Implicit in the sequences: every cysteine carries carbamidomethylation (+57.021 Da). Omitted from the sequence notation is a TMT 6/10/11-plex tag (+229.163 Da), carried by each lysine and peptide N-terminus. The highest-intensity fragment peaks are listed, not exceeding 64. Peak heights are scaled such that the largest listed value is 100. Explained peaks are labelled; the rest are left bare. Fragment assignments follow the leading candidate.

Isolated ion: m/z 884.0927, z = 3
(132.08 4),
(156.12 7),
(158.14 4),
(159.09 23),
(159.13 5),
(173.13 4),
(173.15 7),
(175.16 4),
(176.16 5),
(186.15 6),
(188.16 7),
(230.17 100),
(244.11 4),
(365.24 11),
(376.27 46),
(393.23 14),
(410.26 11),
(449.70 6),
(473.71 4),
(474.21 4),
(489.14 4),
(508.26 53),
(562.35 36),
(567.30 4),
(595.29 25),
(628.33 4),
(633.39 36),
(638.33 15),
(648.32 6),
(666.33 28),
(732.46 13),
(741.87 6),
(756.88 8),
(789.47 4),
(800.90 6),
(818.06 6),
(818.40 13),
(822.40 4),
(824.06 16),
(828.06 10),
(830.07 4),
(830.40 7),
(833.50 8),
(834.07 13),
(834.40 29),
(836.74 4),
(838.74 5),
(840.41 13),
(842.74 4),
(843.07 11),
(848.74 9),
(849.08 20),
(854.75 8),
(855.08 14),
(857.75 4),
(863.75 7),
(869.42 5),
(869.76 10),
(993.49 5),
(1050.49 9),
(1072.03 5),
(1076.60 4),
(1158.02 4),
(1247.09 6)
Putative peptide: not identified
Precursor neutral mass: 2649.256 Da

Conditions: The origin of the sample is Mus musculus. Digestion of the proteins employed trypsin. Acquisition: HCD on Q Exactive Plus.